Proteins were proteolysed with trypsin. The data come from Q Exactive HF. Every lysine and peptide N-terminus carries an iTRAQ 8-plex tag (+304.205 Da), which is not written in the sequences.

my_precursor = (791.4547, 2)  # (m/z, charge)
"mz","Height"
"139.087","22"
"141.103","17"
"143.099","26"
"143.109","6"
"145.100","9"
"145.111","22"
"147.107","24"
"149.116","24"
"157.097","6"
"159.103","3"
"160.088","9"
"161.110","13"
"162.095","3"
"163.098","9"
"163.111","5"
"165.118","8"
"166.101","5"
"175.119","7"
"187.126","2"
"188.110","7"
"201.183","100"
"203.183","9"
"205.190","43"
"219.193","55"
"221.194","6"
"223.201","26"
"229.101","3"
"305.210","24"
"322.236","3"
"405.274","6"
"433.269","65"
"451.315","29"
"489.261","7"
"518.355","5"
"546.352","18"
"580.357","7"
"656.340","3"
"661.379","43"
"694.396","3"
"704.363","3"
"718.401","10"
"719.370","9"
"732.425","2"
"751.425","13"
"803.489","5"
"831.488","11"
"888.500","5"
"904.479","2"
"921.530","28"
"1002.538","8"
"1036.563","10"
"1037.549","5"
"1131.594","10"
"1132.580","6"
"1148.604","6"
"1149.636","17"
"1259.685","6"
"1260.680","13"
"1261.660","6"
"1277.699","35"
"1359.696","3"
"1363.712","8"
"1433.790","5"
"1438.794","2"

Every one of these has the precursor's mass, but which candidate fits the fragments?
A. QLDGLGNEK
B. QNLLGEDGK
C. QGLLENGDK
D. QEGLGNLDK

Final answer: A, QLDGLGNEK.

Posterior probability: 99%
Labelled peaks:
451.315	y1+
580.357	y2+
694.396	y3+
751.425	y4+
921.530	y6+
1036.563	y7+
1149.636	y8+
433.269	b1+
546.352	b2+
661.379	b3+
718.401	b4+
831.488	b5+
888.500	b6+
1002.538	b7+
1131.594	b8+
405.274	a1+
518.355	a2+
803.489	a5+
305.210	intact tag